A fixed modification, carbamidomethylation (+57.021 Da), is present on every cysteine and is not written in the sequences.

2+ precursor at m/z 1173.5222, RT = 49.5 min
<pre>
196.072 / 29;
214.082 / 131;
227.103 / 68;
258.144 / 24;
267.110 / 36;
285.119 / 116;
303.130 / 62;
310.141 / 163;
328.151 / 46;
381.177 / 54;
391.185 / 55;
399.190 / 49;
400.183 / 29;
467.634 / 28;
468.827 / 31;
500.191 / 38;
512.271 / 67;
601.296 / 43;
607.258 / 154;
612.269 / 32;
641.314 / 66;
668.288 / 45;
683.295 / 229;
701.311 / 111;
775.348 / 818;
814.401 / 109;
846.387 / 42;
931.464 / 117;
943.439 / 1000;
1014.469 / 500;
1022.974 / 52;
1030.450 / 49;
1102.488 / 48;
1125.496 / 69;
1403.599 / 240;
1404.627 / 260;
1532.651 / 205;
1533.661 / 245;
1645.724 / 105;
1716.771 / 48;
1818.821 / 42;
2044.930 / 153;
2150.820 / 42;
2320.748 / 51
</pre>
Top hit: (+43.01)-STAPETAIECTQAPAPASEDEK
Estimated probability: 0.99
Formula: C95H152N26O41S | Theoretical neutral mass: 2345.0329 Da | Mass error: -1.3 ppm | Intensity explained: 81% | Bond coverage: 12 of 21 | Organism: Homo sapiens
Assigned peaks: 391.19 is y3, 607.26 is y5, 775.35 is y7, 846.39 is y8, 1014.47 is y10, 1532.65 is y14, 1645.72 is y15, 1716.77 is y16, 303.13 is b3, 400.18 is b4, 701.31 is b7, 814.40 is b8, 943.44 is b9, 1403.60 is b13, 258.14 is y2-H2O, 1125.50 is y11-NH3, 214.08 is b2-H2O, 285.12 is b3-H2O, 612.27 is b6-H2O, 683.30 is b7-H2O, 227.10 is internal PE, 310.14 is internal PET-H2O, 328.15 is internal PET, 399.19 is internal TAPE, 512.27 is internal PETAI, 641.31 is internal PETAIE, 1533.66 is y14 13C

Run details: The sample comes from Homo sapiens. Sample details: strain: U2OS; treatment: untreated; time: 0 h; extract: His10-SUMO-2 conjugate purification (denaturing). Digestion was done with trypsin. Precursors were fragmented using HCD.